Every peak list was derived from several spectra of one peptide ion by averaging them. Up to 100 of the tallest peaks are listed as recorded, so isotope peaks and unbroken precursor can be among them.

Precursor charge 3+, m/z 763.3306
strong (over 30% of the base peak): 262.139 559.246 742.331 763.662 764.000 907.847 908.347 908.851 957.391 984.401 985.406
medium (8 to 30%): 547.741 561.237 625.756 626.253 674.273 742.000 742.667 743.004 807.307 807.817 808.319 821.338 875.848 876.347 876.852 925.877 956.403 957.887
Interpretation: TREGN(+0.98)DFYHEM(+15.99)TDSNVIDK (almost certain, 99%)
Modifications: deamidation on N5 and oxidation on M11
Formula: C95H142N26O38S
Share of listed intensity explained: 72%
Bonds covered: 10 of 18
Species: Escherichia coli
Order taken from the database: T1-N5, M11-D13, S14-N15, D18-K19
Ions assigned:
  908.347 b15^2 isotope
  262.139 y2
  984.401 b8
  907.847 b15^2
  742.331 prec-64^3 isotope
  559.246 b5
  985.406 b8 isotope
  908.851 b15^2 2nd isotope
  957.391 b16^2
  674.273 b6
  742.000 prec-64^3
  626.253 b10^2 isotope
  561.237 b9^2
  625.756 b10^2
  807.817 b13^2 isotope
  957.887 b16^2 isotope
  742.667 prec-64^3 2nd isotope
  807.307 b13^2
  821.338 b7
  808.319 b13^2 2nd isotope
  956.403 a8
  743.004 prec-64^3 3rd isotope

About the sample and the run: Derived from Escherichia coli. Note that fragmentation was by HCD.